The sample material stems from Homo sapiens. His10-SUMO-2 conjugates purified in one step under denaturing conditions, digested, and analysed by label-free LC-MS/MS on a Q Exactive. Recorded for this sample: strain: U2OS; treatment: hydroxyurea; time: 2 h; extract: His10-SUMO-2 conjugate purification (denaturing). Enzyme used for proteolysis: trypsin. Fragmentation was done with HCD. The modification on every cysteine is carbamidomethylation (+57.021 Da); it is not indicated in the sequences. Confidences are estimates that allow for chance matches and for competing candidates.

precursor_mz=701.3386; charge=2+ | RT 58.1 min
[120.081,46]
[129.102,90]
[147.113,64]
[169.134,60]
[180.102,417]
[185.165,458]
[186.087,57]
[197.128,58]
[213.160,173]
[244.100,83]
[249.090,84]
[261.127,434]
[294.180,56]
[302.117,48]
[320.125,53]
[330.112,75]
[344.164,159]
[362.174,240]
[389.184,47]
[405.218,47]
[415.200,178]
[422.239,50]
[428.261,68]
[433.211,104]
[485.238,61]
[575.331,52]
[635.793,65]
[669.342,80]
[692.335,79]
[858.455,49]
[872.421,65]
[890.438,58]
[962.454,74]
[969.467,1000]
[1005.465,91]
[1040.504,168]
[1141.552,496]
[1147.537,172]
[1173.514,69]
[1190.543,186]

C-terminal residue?
K = lysine.

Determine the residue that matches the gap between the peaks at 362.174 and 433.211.
Gap of 71.037 observed, consistent with residue mass 71.037 for alanine (A).

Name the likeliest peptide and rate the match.
IM(ox)TAPSSFEQFK
Match confidence: 0.99
Other possibilities: n/a

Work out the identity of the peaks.
120.081 [immonium F] | 129.102 [y1-H2O] | 147.113 [y1] | 197.128 [b2-CH4SO] | 249.090 [int(M(ox)T)] | 261.127 [b2] | 294.180 [y2] | 302.117 [int(M(ox)TA-H2O)] | 320.125 [int(M(ox)TA)] | 344.164 [b3-H2O] | 362.174 [b3] | 405.218 [y3-NH3] | 415.200 [b4-H2O] | 422.239 [y3] | 433.211 [b4] | 485.238 [y8 2+] | 635.793 [y11-H2O 2+] | 669.342 [precursor-CH4SO 2+] | 692.335 [precursor-H2O 2+] | 872.421 [y7] | 969.467 [y8] | 1040.504 [y9] | 1141.552 [y10]

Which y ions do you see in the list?
y1, y2, y3, y7, y8, y9 and y10.

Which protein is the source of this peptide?
Zinc finger and BTB domain-containing protein 1 (ZBTB1, Q9Y2K1), residues 87 to 98.

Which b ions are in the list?
b2, b3 and b4.